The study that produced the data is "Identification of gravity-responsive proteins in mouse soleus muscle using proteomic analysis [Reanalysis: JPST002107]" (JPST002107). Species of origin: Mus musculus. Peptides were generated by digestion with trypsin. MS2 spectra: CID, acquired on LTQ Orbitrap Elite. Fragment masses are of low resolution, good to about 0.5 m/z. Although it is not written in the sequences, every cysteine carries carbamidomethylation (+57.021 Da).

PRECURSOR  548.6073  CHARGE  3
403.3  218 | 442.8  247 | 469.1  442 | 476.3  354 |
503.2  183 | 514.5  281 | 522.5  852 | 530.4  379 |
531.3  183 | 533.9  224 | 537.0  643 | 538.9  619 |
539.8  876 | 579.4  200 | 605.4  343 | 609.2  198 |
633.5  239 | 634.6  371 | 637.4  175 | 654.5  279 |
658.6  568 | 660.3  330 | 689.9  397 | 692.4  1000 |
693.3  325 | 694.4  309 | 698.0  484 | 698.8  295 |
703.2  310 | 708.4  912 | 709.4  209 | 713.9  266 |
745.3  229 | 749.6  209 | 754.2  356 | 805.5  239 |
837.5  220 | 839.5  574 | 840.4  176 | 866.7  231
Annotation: y5 = 605.4, y6 = 692.4, y7 = 805.5, y7²⁺ = 403.3, y8²⁺ = 469.1, y12²⁺ = 689.9, y13²⁺ = 754.2, y13³⁺ = 503.2, b5 = 579.4, b6 = 708.4, b7 = 839.5, b13²⁺ = 749.6, y6 13C = 693.3, b6 13C = 709.4, b7 13C = 840.4
Proposed peptide: HQEALEMISNSKEK (99%)
PTMs: none | Elemental formula: C68H114N20O25S | Precursor mass error: +1.0 ppm | Intensity explained: 39% | Bonds covered: 8 of 13 | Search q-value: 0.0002 | Protein match: Secernin-3 (Scrn3, Q3TMH2) | Position in protein: 351-364